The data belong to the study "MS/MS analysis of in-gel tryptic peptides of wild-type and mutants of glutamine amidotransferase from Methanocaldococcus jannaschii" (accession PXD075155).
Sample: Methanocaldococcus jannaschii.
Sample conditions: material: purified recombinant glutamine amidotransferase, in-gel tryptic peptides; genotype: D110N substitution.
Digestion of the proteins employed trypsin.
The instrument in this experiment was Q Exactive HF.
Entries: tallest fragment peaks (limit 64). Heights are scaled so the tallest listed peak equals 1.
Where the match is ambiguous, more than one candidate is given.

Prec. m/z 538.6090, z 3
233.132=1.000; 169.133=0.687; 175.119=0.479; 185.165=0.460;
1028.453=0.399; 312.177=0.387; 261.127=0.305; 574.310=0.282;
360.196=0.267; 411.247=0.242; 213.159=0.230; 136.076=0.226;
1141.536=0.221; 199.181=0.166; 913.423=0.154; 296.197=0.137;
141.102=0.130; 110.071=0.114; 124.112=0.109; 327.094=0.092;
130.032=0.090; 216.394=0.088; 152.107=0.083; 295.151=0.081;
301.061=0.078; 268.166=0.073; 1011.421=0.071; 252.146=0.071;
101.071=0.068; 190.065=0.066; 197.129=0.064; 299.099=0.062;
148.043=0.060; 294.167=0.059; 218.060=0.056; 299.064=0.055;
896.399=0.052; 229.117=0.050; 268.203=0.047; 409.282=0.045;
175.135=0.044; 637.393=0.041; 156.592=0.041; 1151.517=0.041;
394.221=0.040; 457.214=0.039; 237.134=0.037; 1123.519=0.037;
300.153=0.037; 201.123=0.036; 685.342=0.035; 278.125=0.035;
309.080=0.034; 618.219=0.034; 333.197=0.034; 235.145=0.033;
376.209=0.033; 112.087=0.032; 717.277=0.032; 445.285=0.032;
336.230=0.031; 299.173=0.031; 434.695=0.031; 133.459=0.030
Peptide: M(ox)IVILDN(-nh3)GGQYVHR
Probability correct: 0.40
Runners-up: M(ox)IVILDNGGQ(-nh3)YVHR (0.35)
Positional isomers that this scan does not fully resolve.
Precursor neutral mass: 1612.805 Da
Marked peaks for the first candidate: 175.119 y1 | 312.177 y2 | 156.592 y2 2+ | 411.247 y3 | 574.310 y4 | 913.423 y8 | 457.214 y8 2+ | 1028.453 y9 | 1141.536 y10 | 261.127 b2 | 360.196 b3 | 294.167 y2-H2O | 295.151 y2-NH3 | 394.221 y3-NH3 | 685.342 y5-NH3 | 896.399 y8-NH3 | 1011.421 y9-NH3 | 1123.519 y10-H2O | 197.129 b2-CH4SO | 296.197 b3-CH4SO | 409.282 b4-CH4SO | 637.393 b6-CH4SO | 233.132 a2 | 185.165 internal-IV-CO | 201.123 internal-LD-CO | 213.159 internal-IV | 229.117 internal-LD | 237.134 internal-VH | 327.094 internal-DN(-nh3)GG | 101.071 imm Q | 110.071 imm H | 112.087 imm R-NH3 | 136.076 imm Y